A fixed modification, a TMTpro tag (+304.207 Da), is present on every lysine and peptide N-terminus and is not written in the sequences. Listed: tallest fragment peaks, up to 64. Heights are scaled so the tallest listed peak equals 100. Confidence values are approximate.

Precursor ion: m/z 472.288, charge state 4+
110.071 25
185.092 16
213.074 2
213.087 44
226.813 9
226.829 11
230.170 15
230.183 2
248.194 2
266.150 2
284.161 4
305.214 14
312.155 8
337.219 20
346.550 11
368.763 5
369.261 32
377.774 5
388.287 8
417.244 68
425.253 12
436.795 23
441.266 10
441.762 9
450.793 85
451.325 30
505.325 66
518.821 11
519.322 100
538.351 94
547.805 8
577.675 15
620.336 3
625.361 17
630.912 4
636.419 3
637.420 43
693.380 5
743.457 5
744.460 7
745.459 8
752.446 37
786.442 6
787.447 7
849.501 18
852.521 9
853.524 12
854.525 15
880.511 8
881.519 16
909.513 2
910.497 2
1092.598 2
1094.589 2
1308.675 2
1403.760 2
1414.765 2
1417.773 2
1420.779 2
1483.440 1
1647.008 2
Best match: KYHPDVSK
Conf.: confident
PTMs: only the fixed ones
Formula: C68[13C]21H143N15[15N]6O22
Share of listed intensity explained: 62%
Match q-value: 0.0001
Neutral mass: 1885.123 Da
Stretches of unproven order: S7-K8
Peak annotations:
110.071 25 imm H
185.092 16 internal-PD-28
213.074 2 none
213.087 44 internal-PD
226.813 9 none
226.829 11 none
230.170 15 none
230.183 2 none
248.194 2 none
266.150 2 none
284.161 4 none
305.214 14 cleaved tag
312.155 8 internal-PDV
337.219 20 none
346.550 11 b3^3
368.763 5 none
369.261 32 b1^2
377.774 5 none
388.287 8 none
417.244 68 b5^3
425.253 12 y5^2
436.795 23 none
441.266 10 none
441.762 9 none
450.793 85 b2^2
451.325 30 none
505.325 66 none
518.821 11 none
519.322 100 b3^2
538.351 94 y2
547.805 8 none
577.675 15 none
620.336 3 none
625.361 17 b5^2
630.912 4 none
636.419 3 none
637.420 43 y3
693.380 5 none
743.457 5 none
744.460 7 none
745.459 8 none
752.446 37 y4
786.442 6 none
787.447 7 none
849.501 18 y5
852.521 9 none
853.524 12 none
854.525 15 none
880.511 8 none
881.519 16 none
909.513 2 none
910.497 2 none
1092.598 2 none
1094.589 2 none
1308.675 2 none
1403.760 2 none
1414.765 2 none
1417.773 2 none
1420.779 2 none
1483.440 1 none
1647.008 2 none

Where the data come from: Peptides were generated by digestion with trypsin. Acquisition was done on Orbitrap Fusion Lumos.